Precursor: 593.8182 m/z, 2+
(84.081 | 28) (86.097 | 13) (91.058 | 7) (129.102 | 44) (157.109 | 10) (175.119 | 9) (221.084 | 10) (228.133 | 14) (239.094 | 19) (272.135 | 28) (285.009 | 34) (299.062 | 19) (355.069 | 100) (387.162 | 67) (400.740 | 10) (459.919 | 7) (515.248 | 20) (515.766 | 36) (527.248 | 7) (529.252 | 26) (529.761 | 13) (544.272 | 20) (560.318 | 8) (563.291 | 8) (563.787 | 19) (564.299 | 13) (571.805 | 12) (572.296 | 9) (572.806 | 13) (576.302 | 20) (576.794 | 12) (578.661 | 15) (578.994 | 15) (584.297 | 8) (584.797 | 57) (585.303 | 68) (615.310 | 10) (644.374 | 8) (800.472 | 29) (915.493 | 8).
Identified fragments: 175.119 y_1 +R; 800.472 y_7; 400.740 y_7^2+; 915.493 y_8 +D; 515.766 y_9^2+ +D; 272.135 b_2 +RD; 387.162 b_3 +D; 157.109 y_1-H2O; 585.303 prec-NH3^2+; 86.097 immonium L/I
Proposed peptides:
1. RDDPASRLTR (90%)
PTMs: none
Calculated monoisotopic mass: 1185.6214 Da
Intensity explained: 32%
Backbone bonds with an ion: 4 of 9
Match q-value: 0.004
Organism: Mus musculus
Order taken from the database: P4-T9

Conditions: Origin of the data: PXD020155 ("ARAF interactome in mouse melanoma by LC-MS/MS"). Source species: Mus musculus. Recorded for this sample: strain: NRAS-mutated mouse melanoma cells; material: cultured melanoma cells; medium: HAM F-12 with 10% fetal bovine serum; extract: anti-ARAF immunoprecipitation, on-bead tryptic digest. The peptides come from proteins digested with trypsin. Acquired on Q Exactive HF-X with HCD.